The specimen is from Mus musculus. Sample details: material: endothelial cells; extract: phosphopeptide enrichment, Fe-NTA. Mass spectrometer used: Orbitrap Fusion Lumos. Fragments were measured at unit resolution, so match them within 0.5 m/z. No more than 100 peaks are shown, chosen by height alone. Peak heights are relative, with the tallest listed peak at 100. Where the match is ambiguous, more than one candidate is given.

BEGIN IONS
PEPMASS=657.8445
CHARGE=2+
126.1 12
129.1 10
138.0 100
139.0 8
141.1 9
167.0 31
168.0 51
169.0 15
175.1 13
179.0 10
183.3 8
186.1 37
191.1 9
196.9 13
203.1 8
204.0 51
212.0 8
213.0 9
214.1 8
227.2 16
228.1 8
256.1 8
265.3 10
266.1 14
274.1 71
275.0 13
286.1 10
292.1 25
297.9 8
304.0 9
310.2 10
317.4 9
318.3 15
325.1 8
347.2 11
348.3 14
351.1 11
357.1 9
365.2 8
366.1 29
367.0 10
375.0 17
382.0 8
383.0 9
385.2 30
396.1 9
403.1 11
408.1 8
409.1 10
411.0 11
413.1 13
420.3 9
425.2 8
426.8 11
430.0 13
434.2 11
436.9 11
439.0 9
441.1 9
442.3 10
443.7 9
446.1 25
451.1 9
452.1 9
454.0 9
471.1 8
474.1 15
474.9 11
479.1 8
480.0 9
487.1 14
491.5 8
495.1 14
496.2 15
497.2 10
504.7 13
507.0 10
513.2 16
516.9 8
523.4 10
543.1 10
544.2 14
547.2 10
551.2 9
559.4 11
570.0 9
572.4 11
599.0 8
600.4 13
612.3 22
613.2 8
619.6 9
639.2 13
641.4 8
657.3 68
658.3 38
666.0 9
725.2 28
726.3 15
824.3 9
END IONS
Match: no confident match